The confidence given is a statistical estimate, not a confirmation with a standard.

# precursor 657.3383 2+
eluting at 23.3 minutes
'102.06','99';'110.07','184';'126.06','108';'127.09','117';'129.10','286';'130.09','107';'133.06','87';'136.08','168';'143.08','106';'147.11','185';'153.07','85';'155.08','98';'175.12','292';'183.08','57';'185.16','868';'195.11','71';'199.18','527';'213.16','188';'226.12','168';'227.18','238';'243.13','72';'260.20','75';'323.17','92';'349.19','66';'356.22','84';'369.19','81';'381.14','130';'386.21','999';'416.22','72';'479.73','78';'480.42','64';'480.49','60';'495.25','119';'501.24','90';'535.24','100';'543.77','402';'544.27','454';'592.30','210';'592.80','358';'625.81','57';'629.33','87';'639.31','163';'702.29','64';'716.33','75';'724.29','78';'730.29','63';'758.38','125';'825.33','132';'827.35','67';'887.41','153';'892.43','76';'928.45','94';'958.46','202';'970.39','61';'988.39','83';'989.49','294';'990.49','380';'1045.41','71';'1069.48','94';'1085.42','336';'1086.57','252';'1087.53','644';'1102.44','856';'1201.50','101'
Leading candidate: LIEAEEKDPNR
Conf.: 99%
Next best: none
Monoisotopic mass: 1312.6623 Da; Error: -0.2 ppm; Explained intensity: 27%; Backbone bonds with an ion: 8 of 10; Measured neutral mass: 1312.662 Da; Order not shown by the fragments: P9-N10
Annotation:
y3	386.21
a2	199.18
y1	175.12
b2	227.18
y8	958.46
y7	887.41
y6	758.38
y9-H2O 2+	535.24
imm(E)	102.06
b8	928.45
y9-H2O	1069.48
y4	501.24
y5	629.33
b3	356.22
y3-NH3	369.19
y8 2+	479.73

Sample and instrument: The material is from Drosophila melanogaster. enzyme=trypsin. Acquired on Q Exactive with HCD.